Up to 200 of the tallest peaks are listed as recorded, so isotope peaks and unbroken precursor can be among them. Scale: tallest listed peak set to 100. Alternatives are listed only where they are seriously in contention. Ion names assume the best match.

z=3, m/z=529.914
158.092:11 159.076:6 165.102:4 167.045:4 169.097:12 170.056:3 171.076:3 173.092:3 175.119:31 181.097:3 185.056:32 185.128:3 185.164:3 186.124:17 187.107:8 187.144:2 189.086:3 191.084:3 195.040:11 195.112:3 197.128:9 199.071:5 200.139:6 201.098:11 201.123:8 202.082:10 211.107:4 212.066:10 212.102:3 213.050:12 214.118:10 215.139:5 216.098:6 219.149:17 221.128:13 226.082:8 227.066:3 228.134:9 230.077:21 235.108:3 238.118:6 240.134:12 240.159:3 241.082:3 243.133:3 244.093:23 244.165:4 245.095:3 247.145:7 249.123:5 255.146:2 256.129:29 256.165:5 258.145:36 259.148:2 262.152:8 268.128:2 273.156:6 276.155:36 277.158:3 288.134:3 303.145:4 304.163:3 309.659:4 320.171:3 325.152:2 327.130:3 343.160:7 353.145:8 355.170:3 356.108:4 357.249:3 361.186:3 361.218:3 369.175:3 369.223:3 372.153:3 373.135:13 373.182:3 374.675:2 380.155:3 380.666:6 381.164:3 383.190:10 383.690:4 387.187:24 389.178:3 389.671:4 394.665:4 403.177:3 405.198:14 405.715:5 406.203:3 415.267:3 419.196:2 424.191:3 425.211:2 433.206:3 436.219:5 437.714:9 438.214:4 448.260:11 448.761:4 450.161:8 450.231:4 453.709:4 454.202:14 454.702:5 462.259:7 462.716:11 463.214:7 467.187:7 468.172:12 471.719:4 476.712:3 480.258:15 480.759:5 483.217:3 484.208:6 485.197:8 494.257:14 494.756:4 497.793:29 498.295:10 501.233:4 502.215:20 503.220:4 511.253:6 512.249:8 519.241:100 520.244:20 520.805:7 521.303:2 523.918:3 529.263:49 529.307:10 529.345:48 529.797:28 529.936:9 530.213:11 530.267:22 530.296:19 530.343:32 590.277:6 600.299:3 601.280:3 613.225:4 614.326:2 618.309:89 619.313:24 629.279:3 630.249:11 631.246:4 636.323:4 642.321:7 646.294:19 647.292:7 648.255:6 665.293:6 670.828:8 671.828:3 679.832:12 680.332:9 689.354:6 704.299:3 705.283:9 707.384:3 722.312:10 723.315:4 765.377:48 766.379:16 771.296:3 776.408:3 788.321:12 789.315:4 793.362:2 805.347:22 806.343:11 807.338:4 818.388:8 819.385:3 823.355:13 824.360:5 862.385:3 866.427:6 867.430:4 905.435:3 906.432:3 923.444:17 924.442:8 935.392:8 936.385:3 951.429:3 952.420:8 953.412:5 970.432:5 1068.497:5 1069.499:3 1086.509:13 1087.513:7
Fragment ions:
y2: 276.155
y3: 405.198
y4: 519.241
y5: 618.309
y5^2: 309.659
y6: 765.377
y6^2: 383.190
y7: 866.427
y8: 923.444
y9: 1086.509
y10^2: 636.323
y11^2: 679.832
b2: 230.077
b5: 665.293
b6: 722.312
b7: 823.355
b8: 970.432
y2-18: 258.145
y3-18: 387.187
y4-18: 501.233
y4-17: 502.215
y5-18: 600.299
y5-17: 601.280
y6-17^2: 374.675
y8-18: 905.435
y8-17^2: 453.709
y9-18: 1068.497
y11-18^2: 670.828
b2-18: 212.066
b2-17: 213.050
b4-17: 485.197
b5-17: 648.255
b6-18: 704.299
b6-17: 705.283
b6-17^2: 353.145
b7-18: 805.347
b7-18^2: 403.177
b8-18: 952.420
b8-18^2: 476.712
a2: 202.082
internal GT: 159.076
internal VN-28: 186.124
internal VN: 214.118
internal NE-28: 216.098
internal FV-28: 219.149
internal TF-28: 221.128
internal NE-18: 226.082
internal NE: 244.093
internal FV: 247.145
internal TF: 249.123
internal SK(cam)-18: 255.146
internal SK(cam): 273.156
internal VNE-18: 325.152
internal VNE: 343.160
internal FVN: 361.186
internal NEE: 373.135
internal SK(cam)Y: 436.219
internal NE+i: 245.095
y2-18+i: 259.148
y2+i: 277.158
y6^2+i: 383.690
y3+i: 406.203
y4-17+i: 503.220
y4+i: 520.244
y5+i: 619.313
y11^2+i: 680.332
b6+i: 723.315
y6+i: 766.379
b7-18+i: 806.343
b7+i: 824.360
y7+i: 867.430
y8-18+i: 906.432
y8+i: 924.442
y9-18+i: 1069.499
y9+i: 1087.513
Top candidate: DNSK(cam)YGTFVNEEK (high, 90%)
Protein: Nibrin (NBN, O60934)
Protein positions: 70-82
Neutral mass: 1586.720 Da

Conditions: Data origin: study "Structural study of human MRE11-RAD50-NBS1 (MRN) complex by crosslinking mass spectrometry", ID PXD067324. The biological material was derived from Homo sapiens. The sample: material: purified recombinant MRN complex with ATM and DNA; strain: Expi293F (expression host); treatment: BS3 crosslinking with 80 bp dsDNA, ATP and ATM; extract: in-gel trypsin digest. Enzyme: trypsin. Measured on Orbitrap Exploris 480. Processing: isotope clusters collapsed and converted to charge 1; other peaks left as measured.